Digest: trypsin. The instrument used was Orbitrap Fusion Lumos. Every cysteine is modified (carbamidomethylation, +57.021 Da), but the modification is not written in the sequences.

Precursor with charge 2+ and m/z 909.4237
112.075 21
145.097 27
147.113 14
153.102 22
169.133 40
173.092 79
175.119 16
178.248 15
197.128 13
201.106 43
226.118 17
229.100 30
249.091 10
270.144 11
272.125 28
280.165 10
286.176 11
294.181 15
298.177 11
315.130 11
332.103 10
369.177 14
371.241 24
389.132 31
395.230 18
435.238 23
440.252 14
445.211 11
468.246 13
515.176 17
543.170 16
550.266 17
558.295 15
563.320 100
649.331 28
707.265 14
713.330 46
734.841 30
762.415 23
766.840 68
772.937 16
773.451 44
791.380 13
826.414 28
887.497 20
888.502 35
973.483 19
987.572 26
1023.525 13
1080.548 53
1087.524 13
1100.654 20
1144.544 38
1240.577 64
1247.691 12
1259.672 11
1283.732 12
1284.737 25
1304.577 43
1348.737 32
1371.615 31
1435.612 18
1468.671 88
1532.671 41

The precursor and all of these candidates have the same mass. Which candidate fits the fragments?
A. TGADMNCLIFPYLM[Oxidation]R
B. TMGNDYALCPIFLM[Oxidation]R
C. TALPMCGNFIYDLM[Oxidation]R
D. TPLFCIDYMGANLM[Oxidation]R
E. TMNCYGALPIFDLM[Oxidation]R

Select C (TALPMCGNFIYDLM[Oxidation]R). Compare the matched b and y ions: 2 for A, 2 for B, 14 for C, 2 for D and 3 for E.

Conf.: 99%
Peak annotations:
145.097,a2
173.092,b2
175.119,y1
286.176,b3
332.103,int. CGN
371.241,y3-64
389.132,int. PMC
435.238,y3
550.266,y4
649.331,y5-64
707.265,int. PMCGNF
713.330,y5
734.841,y12-64^2+
762.415,y6-64
766.840,y12^2+
826.414,y6
973.483,y7
1023.525,y8-64
1080.548,y9-64
1087.524,y8
1144.544,y9
1240.577,y10-64
1304.577,y10
1371.615,y11-64
1435.612,y11
1468.671,y12-64
1532.671,y12